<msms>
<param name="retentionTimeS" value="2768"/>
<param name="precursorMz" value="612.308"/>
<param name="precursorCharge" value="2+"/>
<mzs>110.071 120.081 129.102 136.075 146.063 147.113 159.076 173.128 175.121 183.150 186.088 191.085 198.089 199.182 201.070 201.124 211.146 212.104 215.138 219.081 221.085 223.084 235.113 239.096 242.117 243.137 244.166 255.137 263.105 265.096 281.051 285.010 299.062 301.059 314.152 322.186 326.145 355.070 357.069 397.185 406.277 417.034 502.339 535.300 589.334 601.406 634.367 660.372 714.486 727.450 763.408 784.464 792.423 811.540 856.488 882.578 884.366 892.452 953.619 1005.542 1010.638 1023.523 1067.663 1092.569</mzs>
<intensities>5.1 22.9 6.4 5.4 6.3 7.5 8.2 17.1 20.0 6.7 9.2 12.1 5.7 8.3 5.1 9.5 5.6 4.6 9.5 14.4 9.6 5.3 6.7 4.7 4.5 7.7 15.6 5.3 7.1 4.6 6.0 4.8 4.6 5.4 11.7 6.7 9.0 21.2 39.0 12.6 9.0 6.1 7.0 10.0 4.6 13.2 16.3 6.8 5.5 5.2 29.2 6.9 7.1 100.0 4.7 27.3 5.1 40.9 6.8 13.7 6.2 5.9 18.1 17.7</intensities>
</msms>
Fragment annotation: {"y7": 892.452, "y6": 763.408, "immonium F": 120.081, "y1": 175.121, "y9": 1092.569, "y5": 634.367, "b2": 219.081, "y8": 1005.542, "a2": 191.085, "b3-H2O": 314.152, "y4": 535.300, "y2": 322.186, "b2-H2O": 201.070}
ID: MSLEEVNVFR
Confidence: confident
Also possible: none
PTMs: none; Formula: C53H86N14O17S; Monoisotopic mass: 1222.6016 Da; Intensity explained: 29%; Bonds covered: 8 of 9; Protein: Probable ATP-dependent RNA helicase DDX46 (DDX46, A0A3Q1MR43); Species: Bos taurus; Measured neutral mass: 1222.601 Da

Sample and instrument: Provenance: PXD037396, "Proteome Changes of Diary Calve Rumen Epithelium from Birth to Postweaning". Organism(s): Bos taurus. Sample details: strain: Holstein; material: rumen epithelium. Proteolysis was carried out with trypsin. These are HCD spectra acquired on Q Exactive HF.